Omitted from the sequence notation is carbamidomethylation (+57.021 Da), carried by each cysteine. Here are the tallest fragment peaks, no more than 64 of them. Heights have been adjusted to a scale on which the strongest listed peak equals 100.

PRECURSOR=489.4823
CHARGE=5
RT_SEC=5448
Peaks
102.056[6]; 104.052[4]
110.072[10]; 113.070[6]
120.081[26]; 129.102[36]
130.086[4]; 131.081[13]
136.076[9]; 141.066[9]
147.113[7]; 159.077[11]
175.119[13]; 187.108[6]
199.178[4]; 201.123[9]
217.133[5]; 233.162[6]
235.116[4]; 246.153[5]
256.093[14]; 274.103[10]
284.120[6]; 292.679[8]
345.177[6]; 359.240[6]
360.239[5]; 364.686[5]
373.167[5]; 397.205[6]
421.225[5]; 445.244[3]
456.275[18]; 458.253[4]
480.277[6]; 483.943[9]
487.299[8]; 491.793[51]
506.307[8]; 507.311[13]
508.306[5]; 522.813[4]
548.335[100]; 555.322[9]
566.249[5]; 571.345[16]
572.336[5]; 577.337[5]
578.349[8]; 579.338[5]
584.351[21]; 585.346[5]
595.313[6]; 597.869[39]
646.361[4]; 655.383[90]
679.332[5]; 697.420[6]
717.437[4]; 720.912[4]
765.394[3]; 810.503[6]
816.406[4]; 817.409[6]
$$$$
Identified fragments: 175.119 -> y1 | 487.299 -> y4 | 584.351 -> y5 | 292.679 -> y5++ | 522.813 -> y9++ | 571.345 -> y10++ | 720.912 -> y13++ | 595.313 -> b11++ | 646.361 -> b6-H2O | 445.244 -> b8-NH3++ | 102.056 -> Imm-E | 110.072 -> Imm-H
Top hit: VKLEGHELPADLPPHLIPPSKR
Certainty: fairly high, 90%
Cleavages seen: 7 of 21; Source protein: EH domain-containing protein 1 (Ehd1, Q9WVK4); Residues: 510-531; Species: Mus musculus; Observed mass: 2442.375 Da

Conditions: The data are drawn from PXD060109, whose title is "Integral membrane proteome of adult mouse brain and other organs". The biological source of the sample is Mus musculus. The digestion used trypsin.